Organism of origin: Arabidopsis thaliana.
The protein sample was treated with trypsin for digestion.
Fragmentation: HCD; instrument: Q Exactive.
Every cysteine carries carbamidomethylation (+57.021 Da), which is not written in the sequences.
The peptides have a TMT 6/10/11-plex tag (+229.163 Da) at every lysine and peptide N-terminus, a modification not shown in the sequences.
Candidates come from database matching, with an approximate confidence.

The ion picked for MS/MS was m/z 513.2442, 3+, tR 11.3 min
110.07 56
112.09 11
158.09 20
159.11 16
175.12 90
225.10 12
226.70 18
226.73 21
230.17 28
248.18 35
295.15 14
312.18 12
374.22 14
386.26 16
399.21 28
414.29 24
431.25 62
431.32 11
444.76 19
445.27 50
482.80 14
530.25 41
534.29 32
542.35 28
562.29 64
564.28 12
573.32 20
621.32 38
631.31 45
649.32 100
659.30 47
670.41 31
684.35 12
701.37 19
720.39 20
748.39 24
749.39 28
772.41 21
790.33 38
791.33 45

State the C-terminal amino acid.
Arginine, symbol R.

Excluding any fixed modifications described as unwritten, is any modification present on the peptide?
The answer is no.

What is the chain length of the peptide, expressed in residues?
12 residues long.

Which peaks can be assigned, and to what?
175.12 [y1 +R] | 312.18 [y2 +H] | 399.21 [y3 +S] | 530.25 [y4 +M] | 659.30 [y5 +E] | 790.33 [y6 +M] | 374.22 [b2 +GS] | 431.25 [b3 +G] | 562.29 [b4 +M] | 649.32 [b5 +S] | 748.39 [b6 +V] | 158.09 [y1-NH3] | 295.15 [y2-NH3] | 631.31 [b5-H2O] | 534.29 [a4] | 621.32 [a5] | 720.39 [a6] | 225.10 [SH internal] | 110.07 [immonium H] | 112.09 [immonium R-NH3] | 230.17 [tag ion]

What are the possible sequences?
GSGMSVMEMSHR
Estimated confidence: 90%

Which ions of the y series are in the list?
y1, y2, y3, y4, y5 and y6.

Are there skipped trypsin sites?
The peptide contains none.

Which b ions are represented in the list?
b2, b3, b4, b5 and b6.